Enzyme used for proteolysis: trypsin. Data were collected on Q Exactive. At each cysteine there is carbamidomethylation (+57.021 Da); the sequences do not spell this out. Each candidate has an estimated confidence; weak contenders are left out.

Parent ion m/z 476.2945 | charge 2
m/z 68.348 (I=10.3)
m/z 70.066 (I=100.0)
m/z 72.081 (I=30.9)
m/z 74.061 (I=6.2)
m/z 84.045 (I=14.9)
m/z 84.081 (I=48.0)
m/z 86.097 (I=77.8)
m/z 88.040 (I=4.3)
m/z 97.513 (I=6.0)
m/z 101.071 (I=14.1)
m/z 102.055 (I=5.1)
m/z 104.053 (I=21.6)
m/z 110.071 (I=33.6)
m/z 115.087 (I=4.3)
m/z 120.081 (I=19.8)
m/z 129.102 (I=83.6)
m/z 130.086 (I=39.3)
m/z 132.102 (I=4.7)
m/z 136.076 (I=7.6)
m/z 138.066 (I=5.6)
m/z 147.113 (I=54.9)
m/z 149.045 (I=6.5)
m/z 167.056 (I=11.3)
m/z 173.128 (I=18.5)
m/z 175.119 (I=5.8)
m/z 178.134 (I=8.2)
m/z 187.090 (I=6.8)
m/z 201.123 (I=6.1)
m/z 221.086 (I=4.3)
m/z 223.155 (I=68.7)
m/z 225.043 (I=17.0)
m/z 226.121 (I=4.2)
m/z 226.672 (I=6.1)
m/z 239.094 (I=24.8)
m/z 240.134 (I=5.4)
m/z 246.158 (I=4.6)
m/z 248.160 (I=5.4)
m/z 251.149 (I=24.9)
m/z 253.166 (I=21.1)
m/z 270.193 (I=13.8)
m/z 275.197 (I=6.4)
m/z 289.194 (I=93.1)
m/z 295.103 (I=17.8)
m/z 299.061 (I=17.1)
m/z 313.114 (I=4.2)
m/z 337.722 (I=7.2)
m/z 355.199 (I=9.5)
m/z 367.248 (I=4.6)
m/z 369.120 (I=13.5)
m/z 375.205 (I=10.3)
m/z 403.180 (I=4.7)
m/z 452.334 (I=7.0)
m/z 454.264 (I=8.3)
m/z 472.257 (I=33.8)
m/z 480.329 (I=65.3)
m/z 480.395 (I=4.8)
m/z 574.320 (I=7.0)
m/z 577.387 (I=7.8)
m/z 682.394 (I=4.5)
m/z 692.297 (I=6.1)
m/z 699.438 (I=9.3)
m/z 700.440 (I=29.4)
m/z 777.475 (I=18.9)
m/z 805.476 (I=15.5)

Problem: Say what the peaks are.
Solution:
| m/z | ion |
|---|---|
| 70.066 | Imm-P |
| 289.194 | b5(2+) |
| 129.102 | y1-18 |
| 86.097 | Imm-L/I |
| 480.329 | b4 |
| 147.113 | y1 |
| 84.081 | Imm-K-17 |
| 130.086 | y1-17 |
| 472.257 | y4 |
| 104.053 | Imm-M |
| 253.166 | b2-17 |
| 777.475 | a7 |
| 805.476 | b7 |
| 270.193 | b2 |
| 375.205 | y3 |
| 577.387 | b5 |
| 337.722 | b6(2+) |
| 452.334 | a4 |
| 367.248 | b3 |
| 682.394 | y6 |

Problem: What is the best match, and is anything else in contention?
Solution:
* IRPLPPMK: 99%

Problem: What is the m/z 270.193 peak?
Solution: m/z 270.193 is labelled b2, which refers to the first 2 residues (IR), charge 1+.

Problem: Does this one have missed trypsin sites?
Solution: Zero.